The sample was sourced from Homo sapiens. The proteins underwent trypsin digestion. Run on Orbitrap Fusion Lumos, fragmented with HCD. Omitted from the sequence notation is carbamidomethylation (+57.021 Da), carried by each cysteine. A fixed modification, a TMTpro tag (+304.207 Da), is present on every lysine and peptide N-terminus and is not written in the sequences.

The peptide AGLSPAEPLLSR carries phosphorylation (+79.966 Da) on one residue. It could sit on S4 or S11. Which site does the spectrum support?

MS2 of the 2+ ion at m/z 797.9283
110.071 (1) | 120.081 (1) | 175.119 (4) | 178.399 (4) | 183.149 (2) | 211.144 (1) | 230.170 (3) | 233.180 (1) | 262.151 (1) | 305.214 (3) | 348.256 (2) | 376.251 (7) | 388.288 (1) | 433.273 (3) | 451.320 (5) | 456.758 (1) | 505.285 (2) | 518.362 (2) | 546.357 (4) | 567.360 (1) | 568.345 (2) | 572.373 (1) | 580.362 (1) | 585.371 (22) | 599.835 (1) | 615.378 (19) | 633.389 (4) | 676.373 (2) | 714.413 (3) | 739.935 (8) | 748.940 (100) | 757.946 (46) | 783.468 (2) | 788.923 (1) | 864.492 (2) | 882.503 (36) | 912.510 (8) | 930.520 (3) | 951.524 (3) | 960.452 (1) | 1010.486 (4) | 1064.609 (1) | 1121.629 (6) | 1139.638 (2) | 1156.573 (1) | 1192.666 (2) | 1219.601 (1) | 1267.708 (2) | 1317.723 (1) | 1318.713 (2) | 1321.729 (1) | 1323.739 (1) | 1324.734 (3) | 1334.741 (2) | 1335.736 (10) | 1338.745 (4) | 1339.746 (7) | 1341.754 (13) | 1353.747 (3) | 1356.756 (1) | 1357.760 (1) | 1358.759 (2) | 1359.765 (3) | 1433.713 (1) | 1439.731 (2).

Agreement with y5 at 585.371, y8 at 882.503 and b7 at 1010.486 is found for S4 but not for S11. Site = S4; peptide = AGLS[+79.9663]PAEPLLSR.

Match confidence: 0.99
Assigned peaks: 175.12 y1; 183.15 int PL-CO; 211.14 int PL; 262.15 y2; 305.21 tag ion; 348.26 a1; 376.25 b1; 433.27 b2; 518.36 a3; 546.36 b3; 567.36 y5-H2O; 568.35 y5-NH3; 585.37 y5; 615.38 b4-H3PO4; 714.41 y6; 748.94 precursor-H3PO4(2+); 783.47 b6-H3PO4; 788.92 precursor-H2O(2+); 864.49 y8-H2O; 882.50 y8; 912.51 b7-H3PO4; 951.52 y9-H3PO4; 1010.49 b7; 1064.61 y10-H3PO4; 1121.63 y11-H3PO4; 1219.60 y11